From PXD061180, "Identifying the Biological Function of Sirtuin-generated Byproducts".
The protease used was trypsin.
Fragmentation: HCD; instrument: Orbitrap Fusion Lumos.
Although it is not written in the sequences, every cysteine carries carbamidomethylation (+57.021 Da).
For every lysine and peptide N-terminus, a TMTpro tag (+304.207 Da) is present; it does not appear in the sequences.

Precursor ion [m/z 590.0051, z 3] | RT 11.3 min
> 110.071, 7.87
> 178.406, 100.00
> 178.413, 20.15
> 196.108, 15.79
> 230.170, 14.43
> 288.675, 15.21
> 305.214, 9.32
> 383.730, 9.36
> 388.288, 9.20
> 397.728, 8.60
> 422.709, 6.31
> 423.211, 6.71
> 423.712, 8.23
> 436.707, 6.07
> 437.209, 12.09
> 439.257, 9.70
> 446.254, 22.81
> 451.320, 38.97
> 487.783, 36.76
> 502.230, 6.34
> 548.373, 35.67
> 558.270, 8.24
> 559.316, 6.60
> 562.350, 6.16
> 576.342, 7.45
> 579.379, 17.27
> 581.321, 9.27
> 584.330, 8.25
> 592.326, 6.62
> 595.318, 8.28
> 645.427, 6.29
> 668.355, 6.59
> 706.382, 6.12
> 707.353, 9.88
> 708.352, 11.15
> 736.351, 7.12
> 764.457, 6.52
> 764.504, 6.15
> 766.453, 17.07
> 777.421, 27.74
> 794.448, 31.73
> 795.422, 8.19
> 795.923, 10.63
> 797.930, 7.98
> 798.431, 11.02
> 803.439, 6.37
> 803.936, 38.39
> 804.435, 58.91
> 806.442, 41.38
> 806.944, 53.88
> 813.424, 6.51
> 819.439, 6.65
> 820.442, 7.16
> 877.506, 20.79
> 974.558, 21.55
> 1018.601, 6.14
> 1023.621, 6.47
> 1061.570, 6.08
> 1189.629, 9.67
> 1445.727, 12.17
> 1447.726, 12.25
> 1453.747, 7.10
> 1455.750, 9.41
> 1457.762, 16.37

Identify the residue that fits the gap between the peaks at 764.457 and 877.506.
Taking the difference yields 113.049, in agreement with proline (P) with oxidation, residue mass 113.048.

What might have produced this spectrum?
RDFAPP(+15.99)GQQK
Probability correct: 0.90

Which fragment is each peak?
[(288.675, "b2++"), (305.214, "tag ion"), (397.728, "b4++"), (439.257, "y5++"), (446.254, "b5++"), (451.320, "y1"), (487.783, "y6++"), (559.316, "b2-NH3"), (562.350, "y2-NH3"), (576.342, "b2"), (579.379, "y2"), (584.330, "precursor-NH3+++"), (595.318, "b8++"), (706.382, "b3-NH3"), (764.457, "y4"), (766.453, "a4"), (777.421, "b4-NH3"), (794.448, "b4"), (877.506, "y5"), (974.558, "y6"), (1061.570, "b7"), (1189.629, "b8")]

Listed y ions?
y1, y2, y4, y5 and y6.

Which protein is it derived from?
Voltage-gated monoatomic cation channel TMEM109 (TMEM109, Q9BVC6), residues 37 to 46.

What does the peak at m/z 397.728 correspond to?
The ion observed at m/z 397.728 is b4++. It represents the first 4 residues (RDFA), charge 2+.

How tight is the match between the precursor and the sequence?
Calc. m/z 590.0048, error +0.6 ppm.